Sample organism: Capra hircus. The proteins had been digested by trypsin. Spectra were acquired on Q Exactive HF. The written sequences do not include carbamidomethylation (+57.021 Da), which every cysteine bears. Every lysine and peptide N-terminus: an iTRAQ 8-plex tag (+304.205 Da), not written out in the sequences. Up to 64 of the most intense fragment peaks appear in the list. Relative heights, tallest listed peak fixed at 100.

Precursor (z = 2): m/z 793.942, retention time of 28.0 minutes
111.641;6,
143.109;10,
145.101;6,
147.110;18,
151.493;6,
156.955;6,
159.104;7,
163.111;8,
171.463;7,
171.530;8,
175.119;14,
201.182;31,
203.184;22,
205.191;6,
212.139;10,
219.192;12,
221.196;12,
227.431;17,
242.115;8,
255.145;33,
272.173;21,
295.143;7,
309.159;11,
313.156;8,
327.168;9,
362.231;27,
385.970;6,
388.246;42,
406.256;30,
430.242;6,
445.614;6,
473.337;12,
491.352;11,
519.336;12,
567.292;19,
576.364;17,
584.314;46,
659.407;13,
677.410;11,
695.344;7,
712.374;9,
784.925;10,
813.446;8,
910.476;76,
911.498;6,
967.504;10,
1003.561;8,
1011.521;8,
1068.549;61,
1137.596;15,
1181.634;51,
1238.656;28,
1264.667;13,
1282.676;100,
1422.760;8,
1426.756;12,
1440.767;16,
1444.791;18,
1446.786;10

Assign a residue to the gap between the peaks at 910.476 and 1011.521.
Difference 101.045, in line with threonine (T) (residue mass 101.048).

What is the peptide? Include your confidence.
TLGTPTQPGSAPR - very high

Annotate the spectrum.
175.119 = y1; 242.115 = internal-PGS; 255.145 = y2-NH3; 272.173 = y2; 327.168 = internal-PTQ; 406.256 = b1; 430.242 = y4; 491.352 = a2; 519.336 = b2; 567.292 = y6-NH3; 576.364 = b3; 584.314 = y6; 659.407 = b4-H2O; 677.410 = b4; 695.344 = y7-NH3; 712.374 = y7; 784.925 = precursor-H2O++; 910.476 = y9; 1003.561 = b7; 1011.521 = y10; 1068.549 = y11; 1181.634 = y12

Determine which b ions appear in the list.
b1, b2, b3, b4 and b7.

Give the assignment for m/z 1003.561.
m/z 1003.561: b7, the first 7 residues (TLGTPTQ), charge 1+.

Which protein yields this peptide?
Nucleoporin NUP35 (DUSP19, A0A8C2PFL4), residues 300 to 312 (not unique: other genes encoding it, 1).

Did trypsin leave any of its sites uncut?
Missed sites: 0.